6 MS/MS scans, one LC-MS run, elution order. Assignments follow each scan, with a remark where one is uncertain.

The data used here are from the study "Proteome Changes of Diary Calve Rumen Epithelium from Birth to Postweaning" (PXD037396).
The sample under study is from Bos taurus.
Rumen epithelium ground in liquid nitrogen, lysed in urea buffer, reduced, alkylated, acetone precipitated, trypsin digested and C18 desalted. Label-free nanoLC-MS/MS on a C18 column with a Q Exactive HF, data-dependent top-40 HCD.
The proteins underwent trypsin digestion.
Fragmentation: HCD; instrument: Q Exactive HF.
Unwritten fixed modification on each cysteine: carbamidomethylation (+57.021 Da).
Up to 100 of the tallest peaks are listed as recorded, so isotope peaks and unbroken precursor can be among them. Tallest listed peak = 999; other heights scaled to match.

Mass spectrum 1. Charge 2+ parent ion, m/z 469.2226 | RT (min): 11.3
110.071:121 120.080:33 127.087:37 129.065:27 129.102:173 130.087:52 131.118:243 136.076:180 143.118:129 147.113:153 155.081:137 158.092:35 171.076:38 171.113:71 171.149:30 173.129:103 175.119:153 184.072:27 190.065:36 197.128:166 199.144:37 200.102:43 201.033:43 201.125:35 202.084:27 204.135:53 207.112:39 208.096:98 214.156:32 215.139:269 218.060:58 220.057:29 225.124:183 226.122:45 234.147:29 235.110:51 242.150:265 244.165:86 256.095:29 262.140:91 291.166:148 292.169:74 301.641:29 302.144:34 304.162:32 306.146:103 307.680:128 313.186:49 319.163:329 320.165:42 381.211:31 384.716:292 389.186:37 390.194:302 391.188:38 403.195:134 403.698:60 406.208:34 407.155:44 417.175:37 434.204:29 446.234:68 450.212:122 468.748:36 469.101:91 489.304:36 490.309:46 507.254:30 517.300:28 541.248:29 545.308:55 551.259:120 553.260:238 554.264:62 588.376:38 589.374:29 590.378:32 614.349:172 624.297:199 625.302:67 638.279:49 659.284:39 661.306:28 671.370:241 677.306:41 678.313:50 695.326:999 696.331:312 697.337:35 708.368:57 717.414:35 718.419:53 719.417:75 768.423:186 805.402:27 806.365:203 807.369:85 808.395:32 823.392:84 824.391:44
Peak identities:
m/z 175.12: y1 +R
m/z 304.16: y2 +E
m/z 446.23: y4 +AA
m/z 545.31: y5 +V
m/z 708.37: y6 +Y
m/z 823.39: y7 +D
m/z 158.09: y1-17
m/z 806.37: y7-17
m/z 403.20: y7-18(2+)
m/z 202.08: a2
m/z 136.08: Imm-Y
m/z 403.70: y7-18(2+)+i
m/z 807.37: y7-17+i
m/z 824.39: y7+i
Best hit: NDYVAAER
Match probability: 0.85
Alternatives: something else, 0.15
Modified residues: none; Protein match: Gamma-soluble NSF attachment protein (NAPG, P81127); Protein's organism: Bos taurus; Stretches of unproven order: none

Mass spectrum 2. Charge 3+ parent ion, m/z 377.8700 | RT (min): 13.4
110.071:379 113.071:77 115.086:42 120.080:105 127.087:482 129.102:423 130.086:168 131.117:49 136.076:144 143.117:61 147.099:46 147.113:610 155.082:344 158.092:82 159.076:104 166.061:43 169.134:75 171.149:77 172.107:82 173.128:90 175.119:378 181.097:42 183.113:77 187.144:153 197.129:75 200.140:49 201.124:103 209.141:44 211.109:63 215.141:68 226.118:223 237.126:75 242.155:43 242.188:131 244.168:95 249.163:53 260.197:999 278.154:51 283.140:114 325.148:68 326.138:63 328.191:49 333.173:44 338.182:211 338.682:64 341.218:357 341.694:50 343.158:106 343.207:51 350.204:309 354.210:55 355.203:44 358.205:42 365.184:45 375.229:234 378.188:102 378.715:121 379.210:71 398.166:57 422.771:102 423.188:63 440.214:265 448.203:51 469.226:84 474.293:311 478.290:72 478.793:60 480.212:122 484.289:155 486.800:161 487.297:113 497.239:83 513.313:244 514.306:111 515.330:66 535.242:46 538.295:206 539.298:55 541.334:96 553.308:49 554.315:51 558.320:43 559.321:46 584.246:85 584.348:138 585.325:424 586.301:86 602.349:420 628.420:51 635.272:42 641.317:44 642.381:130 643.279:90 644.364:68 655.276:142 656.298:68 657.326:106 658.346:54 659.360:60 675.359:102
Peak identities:
m/z 175.12: y1 +R
m/z 375.23: y3 +TV
m/z 538.30: y4 +Y
m/z 675.36: y5 +H
m/z 338.18: y5(2+)
m/z 158.09: y1-17
m/z 358.21: y3-17
m/z 440.21: b4-17
m/z 110.07: Imm-H
m/z 136.08: Imm-Y
m/z 338.68: y5(2+)+i
m/z 539.30: y4+i
Best hit: QNTIHYTVR
Match probability: 0.55
Alternatives: something else, 0.45

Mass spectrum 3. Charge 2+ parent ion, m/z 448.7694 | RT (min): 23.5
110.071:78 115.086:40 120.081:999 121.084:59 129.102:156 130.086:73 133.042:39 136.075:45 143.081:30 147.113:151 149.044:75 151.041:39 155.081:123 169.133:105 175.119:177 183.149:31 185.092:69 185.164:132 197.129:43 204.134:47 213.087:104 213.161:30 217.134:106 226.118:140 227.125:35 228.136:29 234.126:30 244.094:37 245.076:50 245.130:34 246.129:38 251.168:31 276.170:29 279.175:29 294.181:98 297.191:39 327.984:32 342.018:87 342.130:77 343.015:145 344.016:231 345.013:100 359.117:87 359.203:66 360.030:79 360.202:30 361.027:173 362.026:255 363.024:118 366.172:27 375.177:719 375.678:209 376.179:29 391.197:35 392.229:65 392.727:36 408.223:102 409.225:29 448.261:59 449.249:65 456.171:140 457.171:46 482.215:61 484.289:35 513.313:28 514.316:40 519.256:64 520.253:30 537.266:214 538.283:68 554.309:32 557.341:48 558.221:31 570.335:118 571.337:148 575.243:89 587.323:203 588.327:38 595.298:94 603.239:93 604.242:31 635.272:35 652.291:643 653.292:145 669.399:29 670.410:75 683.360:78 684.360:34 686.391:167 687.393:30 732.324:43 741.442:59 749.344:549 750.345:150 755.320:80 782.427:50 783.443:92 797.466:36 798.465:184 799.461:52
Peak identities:
m/z 175.12: y1 +R
m/z 570.34: y6
m/z 669.40: y7 +V
m/z 228.14: b3 +GAV
Best hit: GAVVPGAGLR
Match probability: 0.30
Alternatives: something else, 0.70

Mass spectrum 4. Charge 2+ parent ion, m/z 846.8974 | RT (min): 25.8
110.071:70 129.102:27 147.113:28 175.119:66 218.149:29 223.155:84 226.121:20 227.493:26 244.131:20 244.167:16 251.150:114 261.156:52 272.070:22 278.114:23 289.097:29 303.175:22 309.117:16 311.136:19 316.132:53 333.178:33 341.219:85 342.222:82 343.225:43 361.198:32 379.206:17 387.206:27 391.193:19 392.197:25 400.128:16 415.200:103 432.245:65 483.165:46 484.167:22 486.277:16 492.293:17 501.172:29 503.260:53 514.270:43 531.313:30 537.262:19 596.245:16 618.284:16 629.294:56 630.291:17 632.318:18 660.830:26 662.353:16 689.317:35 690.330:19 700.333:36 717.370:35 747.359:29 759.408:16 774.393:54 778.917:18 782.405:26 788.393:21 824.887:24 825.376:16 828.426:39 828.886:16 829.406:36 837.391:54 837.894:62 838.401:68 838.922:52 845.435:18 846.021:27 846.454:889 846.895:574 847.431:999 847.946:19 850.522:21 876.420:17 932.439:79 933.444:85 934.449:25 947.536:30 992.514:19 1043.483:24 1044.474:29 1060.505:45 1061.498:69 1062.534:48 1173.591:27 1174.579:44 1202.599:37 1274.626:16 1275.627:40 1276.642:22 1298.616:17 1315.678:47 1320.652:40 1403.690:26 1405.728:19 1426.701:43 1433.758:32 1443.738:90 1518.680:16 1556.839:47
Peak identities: nothing assigned
Best hit: no peptide assigned
Part of the spectrum fits: QCQTLQGSVADAEQR, 2+, precursor 845.89. Ions: y1 175.12, b2 289.10, y2 303.18, y4 503.26, y5 618.28, y6 689.32, y7 788.39, y9 932.44, y10 1060.51, y11 1173.59, y12 1274.63

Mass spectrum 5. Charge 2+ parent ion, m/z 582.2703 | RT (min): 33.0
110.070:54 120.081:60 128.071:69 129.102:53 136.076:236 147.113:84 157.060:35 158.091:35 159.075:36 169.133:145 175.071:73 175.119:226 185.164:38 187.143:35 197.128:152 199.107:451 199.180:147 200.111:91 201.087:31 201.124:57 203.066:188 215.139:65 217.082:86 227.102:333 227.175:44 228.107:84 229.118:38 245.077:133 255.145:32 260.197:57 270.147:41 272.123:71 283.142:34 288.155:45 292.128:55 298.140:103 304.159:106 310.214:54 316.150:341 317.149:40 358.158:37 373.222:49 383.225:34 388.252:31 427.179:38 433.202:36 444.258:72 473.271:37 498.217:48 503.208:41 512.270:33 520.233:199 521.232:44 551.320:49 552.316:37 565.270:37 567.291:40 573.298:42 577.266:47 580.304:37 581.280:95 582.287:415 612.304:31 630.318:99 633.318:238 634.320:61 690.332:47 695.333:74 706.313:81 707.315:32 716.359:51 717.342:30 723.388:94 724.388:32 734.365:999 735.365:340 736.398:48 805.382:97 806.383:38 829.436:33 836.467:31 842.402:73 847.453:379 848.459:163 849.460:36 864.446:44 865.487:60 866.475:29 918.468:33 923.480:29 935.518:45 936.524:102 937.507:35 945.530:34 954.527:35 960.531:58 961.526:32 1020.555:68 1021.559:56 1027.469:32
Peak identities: nothing assigned
Best hit: not identified
Part of the spectrum fits: SDLITLSEER, 2+, precursor 581.80. Ions: y1 175.12, b2 203.07, y2 304.16, b3 316.15, y3 433.20, y4 520.23, y5 633.32, y6 734.37, y7 847.45, y8 960.53

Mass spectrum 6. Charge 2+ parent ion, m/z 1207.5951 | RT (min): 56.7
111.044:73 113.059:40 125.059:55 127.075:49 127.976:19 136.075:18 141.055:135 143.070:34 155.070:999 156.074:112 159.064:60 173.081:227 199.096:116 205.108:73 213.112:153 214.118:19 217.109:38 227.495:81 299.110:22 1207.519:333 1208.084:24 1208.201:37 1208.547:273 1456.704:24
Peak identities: nothing assigned
Best hit: unidentified